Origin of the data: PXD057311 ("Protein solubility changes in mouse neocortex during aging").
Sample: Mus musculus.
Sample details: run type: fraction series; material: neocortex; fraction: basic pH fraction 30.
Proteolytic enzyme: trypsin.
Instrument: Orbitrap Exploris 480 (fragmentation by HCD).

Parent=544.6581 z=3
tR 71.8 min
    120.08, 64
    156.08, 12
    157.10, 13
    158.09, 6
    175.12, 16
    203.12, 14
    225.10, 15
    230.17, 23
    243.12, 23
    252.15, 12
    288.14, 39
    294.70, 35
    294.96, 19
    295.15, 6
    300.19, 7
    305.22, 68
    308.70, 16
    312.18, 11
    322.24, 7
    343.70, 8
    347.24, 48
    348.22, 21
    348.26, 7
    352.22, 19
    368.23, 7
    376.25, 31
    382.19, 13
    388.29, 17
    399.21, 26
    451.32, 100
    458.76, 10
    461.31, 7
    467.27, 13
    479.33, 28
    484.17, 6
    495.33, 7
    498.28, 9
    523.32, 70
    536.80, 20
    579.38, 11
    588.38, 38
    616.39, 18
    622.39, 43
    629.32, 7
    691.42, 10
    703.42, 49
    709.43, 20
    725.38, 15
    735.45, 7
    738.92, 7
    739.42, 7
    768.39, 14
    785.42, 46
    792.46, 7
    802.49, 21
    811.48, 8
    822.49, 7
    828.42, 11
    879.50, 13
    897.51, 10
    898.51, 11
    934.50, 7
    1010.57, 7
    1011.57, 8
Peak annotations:
451.32 y1 +K(tmtpro)
588.38 y2 +H
294.70 y2++
735.45 y3 +F
368.23 y3++
822.49 y4 +S
1010.57 y6 +ST
376.25 b1 +(tmtpro)-A
523.32 b2 +F
622.39 b3 +V
709.43 b4 +S
897.51 b6 +TS
691.42 b4-H2O
792.46 b5-H2O
879.50 b6-H2O
348.26 a1
495.33 a2
120.08 imm F
305.22 cleaved tag
898.51 b6 isotope
1011.57 y6 isotope
Matches: {"(tmtpro)-AFVSTSFHK(tmtpro)": 0.99}
Elemental formula: C64[13C]14H120N14[15N]4O19; Theoretical neutral mass: 1630.9328 Da; Precursor error: +12.0 ppm; Explained intensity: 45%; Cleavages seen: 8 of 8; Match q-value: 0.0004; Source protein: Protein ELYS (Ahctf1, Q8CJF7); Location: 1257-1265; Precursor neutral mass: 1630.952 Da